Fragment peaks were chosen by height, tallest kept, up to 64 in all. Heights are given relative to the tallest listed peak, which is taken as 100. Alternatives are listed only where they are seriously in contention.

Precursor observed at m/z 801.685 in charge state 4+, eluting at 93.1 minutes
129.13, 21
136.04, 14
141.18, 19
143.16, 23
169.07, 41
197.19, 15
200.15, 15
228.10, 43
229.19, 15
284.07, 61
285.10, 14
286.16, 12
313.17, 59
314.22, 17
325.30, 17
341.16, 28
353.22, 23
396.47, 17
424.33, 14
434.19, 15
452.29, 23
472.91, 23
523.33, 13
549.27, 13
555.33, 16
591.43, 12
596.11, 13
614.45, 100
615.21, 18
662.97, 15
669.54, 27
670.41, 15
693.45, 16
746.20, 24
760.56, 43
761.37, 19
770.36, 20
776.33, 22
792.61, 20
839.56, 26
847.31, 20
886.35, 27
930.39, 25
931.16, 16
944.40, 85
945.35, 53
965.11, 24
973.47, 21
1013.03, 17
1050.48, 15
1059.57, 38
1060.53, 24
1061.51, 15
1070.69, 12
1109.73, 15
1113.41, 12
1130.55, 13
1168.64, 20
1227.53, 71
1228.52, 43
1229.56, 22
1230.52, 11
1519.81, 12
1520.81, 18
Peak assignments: y1-H2O 129.13; a2 143.16; a3 or y2-H2O 200.15; b3 228.10; a4 313.17; b4 341.16; y8^2+ 424.33; y4 434.19; y5 549.27; y12^2+ 614.45; b8 693.45; y7 776.33; b17^2+ 839.56; y8 847.31; y9 944.40; y9 iso1 945.35; y10 1059.57; y10 iso1 1060.53; y11 or b23^2+ 1130.55; y12 1227.53; y12 iso1 1228.52
Suggested sequence: LGGIPVGVVAVETRTVELSVPADPANLDSEAK (90%)
Chemical formula: C140H235N37O48
Calculated monoisotopic mass: 3202.7085 Da
Explained intensity: 47%
Bond coverage: 11 of 31
Precursor neutral mass: 3202.711 Da

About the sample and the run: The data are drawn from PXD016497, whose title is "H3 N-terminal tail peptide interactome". Species: Xenopus laevis. Recorded for this sample: material: egg extract; extract: biotinylated H3.3 N-terminal tail peptide pull-down, streptavidin beads. Peptides were produced with trypsin as the protease. Instrument = Orbitrap Fusion; fragmentation = HCD. Expect fragment mass errors of up to 0.5 m/z.